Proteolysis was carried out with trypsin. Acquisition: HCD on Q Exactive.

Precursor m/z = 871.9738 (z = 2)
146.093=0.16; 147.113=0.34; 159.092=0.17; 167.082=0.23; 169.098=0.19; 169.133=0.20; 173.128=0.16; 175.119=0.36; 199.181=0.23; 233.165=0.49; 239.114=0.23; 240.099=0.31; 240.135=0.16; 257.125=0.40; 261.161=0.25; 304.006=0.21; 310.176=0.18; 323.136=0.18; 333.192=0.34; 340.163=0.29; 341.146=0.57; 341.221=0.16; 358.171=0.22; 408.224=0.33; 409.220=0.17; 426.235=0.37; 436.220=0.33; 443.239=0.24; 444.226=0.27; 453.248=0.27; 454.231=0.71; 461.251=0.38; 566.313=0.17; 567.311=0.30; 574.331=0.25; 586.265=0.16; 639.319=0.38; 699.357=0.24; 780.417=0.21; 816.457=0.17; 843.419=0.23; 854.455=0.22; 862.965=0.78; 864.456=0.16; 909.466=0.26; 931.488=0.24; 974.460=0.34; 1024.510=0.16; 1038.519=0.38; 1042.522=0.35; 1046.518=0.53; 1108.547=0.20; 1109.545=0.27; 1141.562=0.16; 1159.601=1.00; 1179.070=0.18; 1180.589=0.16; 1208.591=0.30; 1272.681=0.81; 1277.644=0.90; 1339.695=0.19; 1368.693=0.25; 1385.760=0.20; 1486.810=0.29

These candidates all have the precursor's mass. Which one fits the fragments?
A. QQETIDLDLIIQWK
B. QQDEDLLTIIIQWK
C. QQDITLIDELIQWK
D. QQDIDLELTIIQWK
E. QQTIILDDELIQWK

QQTIILDDELIQWK, candidate E.

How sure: 99%
Labelled peaks: y1 at 147.113, immonium W at 159.092, b2-H2O at 239.114, b2-NH3 at 240.099, b2 at 257.125, y2 at 333.192, b3-H2O at 340.163, b3-NH3 at 341.146, b3 at 358.171, y3-H2O at 443.239, y3-NH3 at 444.226, b4-H2O at 453.248, b4-NH3 at 454.231, y3 at 461.251, b5-NH3 at 567.311, y4 at 574.331, y6 at 816.457, precursor-H2O 2+ at 862.965, b8-H2O at 909.466, y7 at 931.488, b9-H2O at 1038.519, y8 at 1046.518, y9 at 1159.601, y10 at 1272.681, y11 at 1385.760, y12 at 1486.810
Apparently also in the isolation window: YPSPPVGSVSAPSLPAAEETLEYVR/3 at m/z 872.78, with y1 at 175.119, b11 at 1042.522, y9 at 1109.545, y10 at 1180.589, y11 at 1277.644, b14 at 1339.695